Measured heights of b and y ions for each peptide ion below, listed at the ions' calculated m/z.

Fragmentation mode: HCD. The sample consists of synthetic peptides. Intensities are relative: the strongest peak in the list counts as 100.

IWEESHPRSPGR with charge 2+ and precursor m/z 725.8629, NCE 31
175.119   38% [y_1+], 300.171   31% [b_2+], 329.193   37% [y_3+], 335.193   7% [y_6++], 403.723   30% [y_7++], 416.225   40% [y_4+], 429.213   14% [b_3+], 447.239   100% [y_8++], 511.760   85% [y_9++], 558.256   10% [b_4+]
576.281   23% [y_10++], 669.379   25% [y_6+], 782.347   25% [b_6+], 806.438   6% [y_7+], 1035.501   20% [b_8+], 1122.533   12% [b_9+], 1151.555   8% [y_10+], 1276.607   24% [b_11+]

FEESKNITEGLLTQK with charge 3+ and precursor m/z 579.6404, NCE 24
147.113   4% [y_1+], 245.155   1% [y_4++], 275.171   3% [y_2+], 277.118   48% [b_2+], 301.697   1% [y_5++], 330.208   1% [y_6++], 368.169   1% [b_6++], 376.219   14% [y_3+], 394.729   2% [y_7++], 406.161   5% [b_3+]
424.711   5% [b_7++], 445.253   7% [y_8++], 475.235   16% [b_8++], 489.303   19% [y_4+], 493.193   2% [b_4+], 501.795   1% [y_9++], 539.756   8% [b_9++], 558.817   1% [y_10++], 568.267   9% [b_10++], 602.387   7% [y_5+]
621.288   3% [b_5+], 622.864   5% [y_11++], 624.809   6% [b_11++], 659.409   40% [y_6+], 666.380   21% [y_12++], 681.351   3% [b_12++], 730.901   100% [y_13++], 735.331   8% [b_6+], 788.451   34% [y_7+], 795.423   29% [y_14++]
848.415   8% [b_7+], 889.499   18% [y_8+], 949.463   5% [b_8+], 1002.583   1% [y_9+], 1078.505   1% [b_9+], 1116.626   3% [y_10+], 1135.527   3% [b_10+], 1248.611   1% [b_11+]

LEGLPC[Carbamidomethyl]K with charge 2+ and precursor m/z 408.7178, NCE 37
147.113   15% [y_1+], 243.134   11% [b_2+], 300.155   9% [b_3+], 307.143   34% [y_2+], 404.196   100% [y_3+], 517.280   2% [y_4+], 574.302   7% [y_5+], 703.344   7% [y_6+]

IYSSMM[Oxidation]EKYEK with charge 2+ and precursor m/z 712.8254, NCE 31
147.113   21% [y_1+], 276.155   5% [y_2+], 277.155   41% [b_2+], 364.187   6% [b_3+], 439.219   9% [y_3+], 531.236   7% [y_8++], 567.314   9% [y_4+], 574.752   45% [y_9++], 575.251   8% [b_9++], 656.283   49% [y_10++]
696.356   7% [y_5+], 843.392   19% [y_6+], 974.432   19% [y_7+], 1061.464   26% [y_8+], 1148.496   100% [y_9+], 1149.495   36% [b_9+], 1311.560   17% [y_10+]

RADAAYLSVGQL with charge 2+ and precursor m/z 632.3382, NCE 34
132.102   9% [y_1+], 228.146   2% [b_2+], 260.160   15% [y_2+], 317.182   17% [y_3+], 324.659   7% [b_6++], 343.172   20% [b_3+], 381.201   10% [b_7++], 414.210   8% [b_4+], 424.717   15% [b_8++], 485.247   51% [b_5+]
502.762   1% [b_10++], 503.282   4% [y_5+], 616.366   1% [y_6+], 648.310   94% [b_6+], 761.394   59% [b_7+], 848.426   100% [b_8+], 947.495   45% [b_9+], 1004.516   44% [b_10+], 1132.575   11% [b_11+]

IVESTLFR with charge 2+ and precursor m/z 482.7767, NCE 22
175.119   1% [y_1+], 213.160   39% [b_2+], 322.187   3% [y_2+], 342.202   5% [b_3+], 376.701   1% [y_6++], 426.235   3% [y_7++], 429.234   1% [b_4+], 435.271   3% [y_3+], 530.282   1% [b_5+], 536.319   4% [y_4+]
623.351   18% [y_5+], 643.366   1% [b_6+], 752.394   100% [y_6+], 851.462   14% [y_7+]

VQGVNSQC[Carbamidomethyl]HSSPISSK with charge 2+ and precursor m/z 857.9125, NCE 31
147.113   17% [y_1+], 228.134   77% [b_2+], 234.145   39% [y_2+], 285.156   96% [b_3+], 321.177   100% [y_3+], 384.224   13% [b_4+], 434.261   6% [y_4+], 498.267   5% [b_5+], 531.314   83% [y_5+], 609.283   6% [y_11++]
618.346   41% [y_6+], 666.304   41% [y_12++], 705.378   41% [y_7+], 715.838   17% [y_13++], 744.349   78% [y_14++], 808.378   8% [y_15++], 842.437   35% [y_8+], 1002.467   40% [y_9+], 1010.447   17% [b_9+], 1097.479   7% [b_10+]
1130.526   13% [y_10+], 1184.511   25% [b_11+], 1217.558   31% [y_11+], 1331.601   52% [y_12+], 1394.648   18% [b_13+], 1487.691   40% [y_14+]

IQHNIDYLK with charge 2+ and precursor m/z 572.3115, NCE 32
147.113   51% [y_1+], 242.150   28% [b_2+], 260.197   18% [y_2+], 379.209   19% [b_3+], 423.260   31% [y_3+], 451.740   94% [y_7++], 493.252   13% [b_4+], 515.769   7% [y_8++], 538.287   21% [y_4+], 606.336   7% [b_5+]
651.371   19% [y_5+], 721.363   23% [b_6+], 765.414   52% [y_6+], 884.426   29% [b_7+], 902.473   100% [y_7+], 997.510   5% [b_8+], 1030.532   4% [y_8+]

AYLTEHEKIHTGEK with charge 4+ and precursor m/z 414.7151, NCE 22
147.113   1% [y_1+], 235.108   8% [b_2+], 286.145   1% [y_5++], 333.177   1% [y_3+], 342.687   1% [y_6++], 348.192   1% [b_3+], 360.193   1% [y_9+++], 403.207   1% [y_10+++], 406.735   1% [y_7++], 434.225   2% [y_4+]
436.890   13% [y_11+++], 471.256   1% [y_8++], 474.584   100% [y_12+++], 528.939   20% [y_13+++], 539.786   4% [y_9++], 571.283   1% [y_5+], 604.307   5% [y_10++], 654.831   16% [y_11++], 684.367   1% [y_6+], 711.373   2% [y_12++]

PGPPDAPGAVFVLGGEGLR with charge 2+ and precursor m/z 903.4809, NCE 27
155.081   6% [b_2+], 175.119   1% [y_1+], 252.134   3% [b_3+], 345.224   2% [y_3+], 349.187   1% [b_4+], 464.214   13% [b_5+], 531.289   1% [y_5+], 535.251   11% [b_6+], 588.310   4% [y_6+], 636.359   1% [y_13++]
671.878   1% [y_14++], 689.325   1% [b_8+], 701.394   3% [y_7+], 760.362   2% [b_9+], 777.917   2% [y_16++], 800.462   2% [y_8+], 826.444   100% [y_17++], 854.954   10% [y_18++], 859.431   3% [b_10+], 947.531   4% [y_9+]
1006.499   1% [b_11+], 1046.599   3% [y_10+], 1105.568   1% [b_12+], 1117.636   1% [y_11+], 1174.658   2% [y_12+], 1218.652   1% [b_13+], 1271.711   30% [y_13+], 1342.748   13% [y_14+], 1457.775   2% [y_15+], 1461.737   1% [b_16+]
1554.828   6% [y_16+]

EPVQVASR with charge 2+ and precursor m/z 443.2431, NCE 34
175.119   38% [y_1+], 227.103   9% [b_2+], 262.151   26% [y_2+], 333.188   100% [y_3+], 378.722   10% [y_7++], 432.257   97% [y_4+], 560.315   91% [y_5+], 659.383   43% [y_6+]

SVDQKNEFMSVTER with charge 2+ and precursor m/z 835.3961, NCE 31
175.119   14% [y_1+], 187.108   25% [b_2+], 302.135   11% [b_3+], 304.162   3% [y_2+], 405.209   17% [y_3+], 430.193   4% [b_4+], 504.278   9% [y_4+], 591.310   26% [y_5+], 620.803   18% [y_10++], 672.331   12% [b_6+]
684.832   12% [y_11++], 722.350   23% [y_6+], 742.346   27% [y_12++], 801.374   4% [b_7+], 869.419   38% [y_7+], 998.461   34% [y_8+], 1112.504   100% [y_9+], 1240.599   32% [y_10+], 1483.685   4% [y_12+]

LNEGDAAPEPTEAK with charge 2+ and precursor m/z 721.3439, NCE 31
147.113   4% [y_1+], 218.150   7% [y_2+], 228.134   35% [b_2+], 347.193   3% [y_3+], 357.177   11% [b_3+], 386.198   2% [y_7++], 414.198   2% [b_4+], 421.716   1% [y_8++], 448.240   2% [y_4+], 529.225   5% [b_5+]
545.293   49% [y_5+], 600.262   2% [b_6+], 664.802   1% [y_13++], 671.299   6% [b_7+], 674.336   3% [y_6+], 771.388   100% [y_7+], 842.425   31% [y_8+], 897.395   2% [b_9+], 913.463   21% [y_9+], 1028.490   9% [y_10+]
1085.511   26% [y_11+], 1214.554   14% [y_12+], 1328.596   2% [y_13+]